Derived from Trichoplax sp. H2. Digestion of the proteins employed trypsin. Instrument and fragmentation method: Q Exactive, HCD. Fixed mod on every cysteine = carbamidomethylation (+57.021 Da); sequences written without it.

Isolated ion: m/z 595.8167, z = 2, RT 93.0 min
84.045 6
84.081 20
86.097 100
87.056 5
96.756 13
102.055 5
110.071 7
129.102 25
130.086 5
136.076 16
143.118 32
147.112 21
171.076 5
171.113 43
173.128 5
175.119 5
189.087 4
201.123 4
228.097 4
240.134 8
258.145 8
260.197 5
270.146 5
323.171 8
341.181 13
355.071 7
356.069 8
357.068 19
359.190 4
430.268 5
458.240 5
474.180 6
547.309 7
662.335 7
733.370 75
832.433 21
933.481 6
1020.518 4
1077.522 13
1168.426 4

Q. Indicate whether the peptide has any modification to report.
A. No, there is none to report.

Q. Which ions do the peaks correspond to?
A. 84.045 = imm E-H2O; 84.081 = imm K-NH3; 86.097 = imm L/I; 102.055 = imm E; 129.102 = y1-H2O; 130.086 = y1-NH3; 143.118 = a2; 147.112 = y1; 171.076 = internal ST-H2O; 171.113 = b2; 173.128 = internal TV-CO; 189.087 = internal ST; 201.123 = internal TV; 240.134 = b3-H2O; 258.145 = b3; 260.197 = y2; 341.181 = b4-H2O; 359.190 = b4; 458.240 = y9-H2O++; 547.309 = y5; 662.335 = y6; 733.370 = y7; 832.433 = y8; 933.481 = y9; 1020.518 = y10

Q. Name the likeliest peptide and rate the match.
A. LGSTVADSEAIK (99%)

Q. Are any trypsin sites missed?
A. Zero missed sites.

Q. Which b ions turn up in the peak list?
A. b2, b3 and b4.